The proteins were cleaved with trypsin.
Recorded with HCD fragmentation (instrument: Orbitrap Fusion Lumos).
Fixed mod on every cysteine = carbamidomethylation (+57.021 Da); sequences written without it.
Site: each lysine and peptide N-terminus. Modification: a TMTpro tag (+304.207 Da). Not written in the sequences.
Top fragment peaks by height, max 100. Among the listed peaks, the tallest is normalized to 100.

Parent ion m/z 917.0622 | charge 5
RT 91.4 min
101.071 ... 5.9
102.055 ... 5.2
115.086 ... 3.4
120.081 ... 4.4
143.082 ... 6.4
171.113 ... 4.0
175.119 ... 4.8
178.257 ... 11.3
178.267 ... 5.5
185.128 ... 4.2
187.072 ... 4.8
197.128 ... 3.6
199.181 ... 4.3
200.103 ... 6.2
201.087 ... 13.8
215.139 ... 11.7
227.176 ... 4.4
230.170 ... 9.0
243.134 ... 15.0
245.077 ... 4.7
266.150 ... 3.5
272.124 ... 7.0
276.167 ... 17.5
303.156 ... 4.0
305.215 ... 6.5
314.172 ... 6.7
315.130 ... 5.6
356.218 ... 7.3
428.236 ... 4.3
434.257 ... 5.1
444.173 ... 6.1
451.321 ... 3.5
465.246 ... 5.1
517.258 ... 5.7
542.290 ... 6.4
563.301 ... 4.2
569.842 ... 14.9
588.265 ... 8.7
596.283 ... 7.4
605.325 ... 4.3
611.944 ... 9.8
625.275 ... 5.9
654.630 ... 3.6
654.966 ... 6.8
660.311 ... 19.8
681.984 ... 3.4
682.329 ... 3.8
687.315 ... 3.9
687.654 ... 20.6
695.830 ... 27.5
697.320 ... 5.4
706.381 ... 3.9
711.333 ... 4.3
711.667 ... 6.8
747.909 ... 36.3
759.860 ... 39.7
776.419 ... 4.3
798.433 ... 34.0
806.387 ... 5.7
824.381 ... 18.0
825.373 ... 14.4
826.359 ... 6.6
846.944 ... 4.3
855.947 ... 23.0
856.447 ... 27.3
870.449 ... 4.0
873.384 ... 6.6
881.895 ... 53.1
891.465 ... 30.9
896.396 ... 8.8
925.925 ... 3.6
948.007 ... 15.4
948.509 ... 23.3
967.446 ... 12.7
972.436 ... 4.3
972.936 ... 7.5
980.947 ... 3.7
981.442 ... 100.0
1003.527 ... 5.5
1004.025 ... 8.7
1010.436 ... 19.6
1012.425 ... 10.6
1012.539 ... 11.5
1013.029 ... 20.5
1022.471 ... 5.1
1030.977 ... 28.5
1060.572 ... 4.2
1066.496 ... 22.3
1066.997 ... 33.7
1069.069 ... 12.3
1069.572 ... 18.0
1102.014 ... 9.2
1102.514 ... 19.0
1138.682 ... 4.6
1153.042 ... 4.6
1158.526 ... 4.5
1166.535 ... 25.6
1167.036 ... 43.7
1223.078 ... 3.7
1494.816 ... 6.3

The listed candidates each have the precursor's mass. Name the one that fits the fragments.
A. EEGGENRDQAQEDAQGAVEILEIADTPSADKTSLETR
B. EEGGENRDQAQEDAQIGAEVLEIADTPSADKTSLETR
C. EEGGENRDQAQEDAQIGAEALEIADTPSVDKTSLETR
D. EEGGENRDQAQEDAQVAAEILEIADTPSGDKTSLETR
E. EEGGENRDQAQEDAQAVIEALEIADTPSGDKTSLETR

D, EEGGENRDQAQEDAQVAAEILEIADTPSGDKTSLETR. Compare the matched b and y ions: 17 for A, 19 for B, 19 for C, 28 for D and 26 for E.

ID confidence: almost certain
Fragment annotation: 175.12 (y1) | 276.17 (y2) | 605.33 (y5) | 706.38 (y6) | 1138.68 (y7) | 569.84 (y7^2+) | 1494.82 (y11) | 747.91 (y11^2+) | 798.43 (y12^2+) | 855.95 (y13^2+) | 891.47 (y14^2+) | 948.01 (y15^2+) | 1069.07 (y17^2+) | 434.26 (b1) | 563.30 (b2) | 806.39 (b5) | 596.28 (b8^2+) | 660.31 (b9^2+) | 695.83 (b10^2+) | 759.86 (b11^2+) | 824.38 (b12^2+) | 881.90 (b13^2+) | 981.44 (b15^2+) | 1030.98 (b16^2+) | 1066.50 (b17^2+) | 1102.01 (b18^2+) | 1166.54 (b19^2+) | 1223.08 (b20^2+) | 846.94 (y13-H2O^2+) | 1003.53 (y16-H2O^2+) | 1004.03 (y16-NH3^2+) | 687.32 (b10-NH3^2+) | 873.38 (b13-NH3^2+) | 972.44 (b15-H2O^2+) | 972.94 (b15-NH3^2+) | 1022.47 (b16-NH3^2+) | 115.09 (int(AA-CO)) | 143.08 (int(AA)) | 171.11 (int(VA)) | 185.13 (int(IA)) | 187.07 (int(EG)) | 199.18 (int(IL-CO)) | 200.10 (int(QA)) | 201.09 (int(AE)) | 215.14 (int(EI-CO)) | 227.18 (int(IL)) | 243.13 (int(EI)) | 245.08 (int(ED)) | 272.12 (int(AAE)) | 314.17 (int(AEI)) | 315.13 (int(DQA)) | 356.22 (int(EIL)) | 444.17 (int(AQED)) | 101.07 (immonium Q) | 102.06 (immonium E) | 305.22 (cleaved tag) | 856.45 (y13^2+ isotope) | 948.51 (y15^2+ isotope) | 1067.00 (b17^2+ isotope) | 1069.57 (y17^2+ isotope) | 1102.51 (b18^2+ isotope) | 1167.04 (b19^2+ isotope)